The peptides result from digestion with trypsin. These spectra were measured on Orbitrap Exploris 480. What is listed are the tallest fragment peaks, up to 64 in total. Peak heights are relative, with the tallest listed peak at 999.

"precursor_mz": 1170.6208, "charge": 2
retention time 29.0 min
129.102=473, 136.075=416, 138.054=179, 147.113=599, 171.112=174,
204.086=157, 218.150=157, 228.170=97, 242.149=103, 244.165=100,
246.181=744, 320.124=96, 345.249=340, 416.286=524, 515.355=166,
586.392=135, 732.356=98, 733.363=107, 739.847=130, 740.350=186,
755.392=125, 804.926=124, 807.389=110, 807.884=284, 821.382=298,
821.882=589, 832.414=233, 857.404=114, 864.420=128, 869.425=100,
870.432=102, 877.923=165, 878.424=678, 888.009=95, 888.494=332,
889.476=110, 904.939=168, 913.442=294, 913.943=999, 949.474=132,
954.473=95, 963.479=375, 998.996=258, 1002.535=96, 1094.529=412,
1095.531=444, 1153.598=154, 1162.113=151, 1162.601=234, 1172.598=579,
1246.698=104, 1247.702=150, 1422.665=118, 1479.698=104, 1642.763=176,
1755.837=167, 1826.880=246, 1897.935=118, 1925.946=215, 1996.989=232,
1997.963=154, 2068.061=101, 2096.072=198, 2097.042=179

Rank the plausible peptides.
  YSSLDC[Carbamidomethyl]VLRPTEGYLAVAVVK | secure, 99%

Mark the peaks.
246.181 (y2) | 147.113 (y1) | 821.882 (b14++ M+1) | 416.286 (y4) | 129.102 (y1-H2O) | 1095.531 (b9 M+1) | 136.075 (immonium Y) | 1094.529 (b9) | 345.249 (y3) | 821.382 (b14++) | 913.442 (b16++) | 740.350 (b13++ M+1) | 515.355 (y5) | 877.923 (b15++) | 1162.113 (p-NH3++) | 1247.702 (y12 M+1) | 586.392 (y6) | 739.847 (b13++) | 1246.698 (y12) | 242.149 (int(AVA)) | 228.170 (y2-H2O) | 320.124 (b3-H2O)